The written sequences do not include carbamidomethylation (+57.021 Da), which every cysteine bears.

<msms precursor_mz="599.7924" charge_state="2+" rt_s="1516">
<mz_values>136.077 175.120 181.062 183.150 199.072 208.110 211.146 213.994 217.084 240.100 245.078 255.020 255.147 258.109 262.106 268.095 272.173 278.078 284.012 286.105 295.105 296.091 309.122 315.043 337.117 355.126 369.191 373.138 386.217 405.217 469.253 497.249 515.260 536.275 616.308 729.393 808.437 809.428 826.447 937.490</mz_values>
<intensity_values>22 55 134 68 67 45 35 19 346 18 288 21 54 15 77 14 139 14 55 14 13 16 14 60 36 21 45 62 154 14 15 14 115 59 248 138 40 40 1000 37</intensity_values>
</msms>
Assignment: DEQPLTENPR (prob. 99%)
Modifications: none; Formula: C49H79N15O20; Matched intensity: 79%; Species: Homo sapiens
What each peak is: 826.447 (y7), 217.084 (a2), 245.078 (b2), 616.308 (y5), 386.217 (y3), 272.173 (y2), 729.393 (y6), 515.260 (y4), 183.150 (PL-CO internal), 373.138 (b3), 175.120 (y1), 255.147 (y2-NH3), 369.191 (y3-NH3), 808.437 (y7-H2O), 211.146 (PL internal), 355.126 (b3-H2O), 240.100 (EQ-H2O internal), 258.109 (EQ internal), 405.217 (y7-NH3(2+)), 497.249 (y4-H2O)

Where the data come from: organism=Homo sapiens. Fragmentation was done with HCD.